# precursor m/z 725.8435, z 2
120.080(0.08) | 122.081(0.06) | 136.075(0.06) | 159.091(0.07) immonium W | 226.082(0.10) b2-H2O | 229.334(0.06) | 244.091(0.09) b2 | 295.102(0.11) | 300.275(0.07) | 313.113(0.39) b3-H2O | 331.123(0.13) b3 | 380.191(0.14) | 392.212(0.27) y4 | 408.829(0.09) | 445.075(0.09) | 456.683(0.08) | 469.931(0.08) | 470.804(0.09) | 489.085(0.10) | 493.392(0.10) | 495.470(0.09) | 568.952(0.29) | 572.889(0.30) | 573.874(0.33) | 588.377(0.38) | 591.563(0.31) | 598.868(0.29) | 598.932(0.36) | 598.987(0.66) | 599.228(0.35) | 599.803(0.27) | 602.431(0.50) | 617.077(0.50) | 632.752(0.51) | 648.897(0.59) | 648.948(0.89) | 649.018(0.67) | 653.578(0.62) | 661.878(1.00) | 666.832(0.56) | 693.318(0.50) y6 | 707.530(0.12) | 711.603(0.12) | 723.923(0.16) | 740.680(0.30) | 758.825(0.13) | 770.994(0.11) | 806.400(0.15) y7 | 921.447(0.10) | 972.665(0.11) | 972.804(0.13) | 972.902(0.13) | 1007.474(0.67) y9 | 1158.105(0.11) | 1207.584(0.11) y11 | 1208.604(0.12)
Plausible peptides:
- ENSISNIDWGTSK (0.99)
PTMs: none
Elemental formula: C61H95N17O24
Monoisotopic mass: 1449.6736 Da
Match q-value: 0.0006
Measured neutral mass: 1449.672 Da

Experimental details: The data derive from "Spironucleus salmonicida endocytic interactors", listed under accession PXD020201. The analysed material came from Spironucleus salmonicida. Experimental condition: extract: native anti-HA co-immunoprecipitation eluate. The peptides come from proteins digested with trypsin. Note that the instrument was Orbitrap Fusion Lumos.